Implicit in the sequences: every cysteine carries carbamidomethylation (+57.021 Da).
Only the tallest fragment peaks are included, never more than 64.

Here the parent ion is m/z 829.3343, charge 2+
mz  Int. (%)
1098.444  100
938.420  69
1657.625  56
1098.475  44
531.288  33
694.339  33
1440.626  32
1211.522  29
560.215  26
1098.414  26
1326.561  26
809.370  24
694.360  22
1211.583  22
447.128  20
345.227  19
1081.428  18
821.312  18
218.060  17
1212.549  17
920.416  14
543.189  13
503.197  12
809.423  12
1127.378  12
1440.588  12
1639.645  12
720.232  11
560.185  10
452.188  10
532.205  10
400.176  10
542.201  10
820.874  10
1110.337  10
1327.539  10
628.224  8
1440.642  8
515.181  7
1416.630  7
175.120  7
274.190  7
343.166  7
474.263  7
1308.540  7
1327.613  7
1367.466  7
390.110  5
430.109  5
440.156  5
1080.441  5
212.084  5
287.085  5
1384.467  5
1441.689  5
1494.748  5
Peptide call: GCNDLCEDYGEAVR
Confidence in the match: confident
Runners-up: none in contention
Modified residues: only the fixed ones
Elemental formula: C65H100N20O27S2
Monoisotopic mass: 1656.6508 Da
From protein: High affinity cationic amino acid transporter 1 (D915_001348, A0A4E0S2N8)
Species: Fasciola hepatica
Measured neutral mass: 1656.654 Da
Explained peaks:
175.120 → y1+ +R
274.190 → y2+ +V
345.227 → y3+ +A
474.263 → y4+ +E
531.288 → y5+ +G
694.360 → y6+ +Y
809.370 → y7+ +D
938.420 → y8+ +E
1098.444 → y9+ +C
1211.522 → y10+ +L
1326.561 → y11+ +D
1440.588 → y12+ +N
218.060 → b2+ +GC
447.128 → b4+ +ND
560.215 → b5+ +L
720.232 → b6+ +C
1127.378 → b9+ +EDY
1384.467 → b12+ +GEA
920.416 → y8-H2O+
1080.441 → y9-H2O+
1081.428 → y9-NH3+
1308.540 → y11-H2O+
430.109 → b4-NH3+
542.201 → b5-H2O+
543.189 → b5-NH3+
1110.337 → b9-NH3+
1367.466 → b12-NH3+
390.110 → internal-CND

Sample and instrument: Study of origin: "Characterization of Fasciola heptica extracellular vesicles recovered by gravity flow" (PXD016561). Taxonomy: Fasciola hepatica. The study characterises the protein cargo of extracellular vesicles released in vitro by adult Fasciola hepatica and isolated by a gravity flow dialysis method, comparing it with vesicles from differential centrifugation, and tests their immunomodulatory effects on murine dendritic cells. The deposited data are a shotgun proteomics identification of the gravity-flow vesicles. Conditions of this sample: material: extracellular vesicles from excretory-secretory products; time: adult stage, 5 h culture; extract: gravity flow dialysis isolation. The proteins were cleaved with trypsin.